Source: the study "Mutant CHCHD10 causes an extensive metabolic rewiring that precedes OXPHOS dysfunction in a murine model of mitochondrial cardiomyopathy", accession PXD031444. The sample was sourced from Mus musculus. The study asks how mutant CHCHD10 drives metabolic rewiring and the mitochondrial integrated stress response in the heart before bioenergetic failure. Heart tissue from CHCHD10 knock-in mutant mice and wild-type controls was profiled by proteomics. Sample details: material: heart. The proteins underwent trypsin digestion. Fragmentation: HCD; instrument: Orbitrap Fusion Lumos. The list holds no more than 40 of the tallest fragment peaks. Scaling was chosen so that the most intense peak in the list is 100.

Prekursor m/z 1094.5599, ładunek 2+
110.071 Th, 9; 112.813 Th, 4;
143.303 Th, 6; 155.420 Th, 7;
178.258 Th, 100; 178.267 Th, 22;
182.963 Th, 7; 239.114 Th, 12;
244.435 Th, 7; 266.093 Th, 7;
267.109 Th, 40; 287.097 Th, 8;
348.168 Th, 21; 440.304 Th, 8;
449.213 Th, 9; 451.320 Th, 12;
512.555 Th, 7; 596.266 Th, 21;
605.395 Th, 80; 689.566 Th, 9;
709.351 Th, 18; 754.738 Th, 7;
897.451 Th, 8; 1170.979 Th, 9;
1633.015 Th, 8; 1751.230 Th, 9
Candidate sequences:
1. HEVTEISNTDVETQPGK(+304.21) | 90%
Backbone bonds with an ion: 5 of 16
Protein: AHNAK nucleoprotein (Ahnak, E9Q616)
Position in protein: 188-204
Organism: Mus musculus
Stretches of unproven order: H1-E2, V3-E5, S7-Q14, P15-G16
Ions assigned: 605.395 y3, 267.109 b2, 596.266 b5, 348.168 b3-H2O, 709.351 b6, 451.320 y1, 239.114 a2, 110.071 imm(H), 449.213 b4-H2O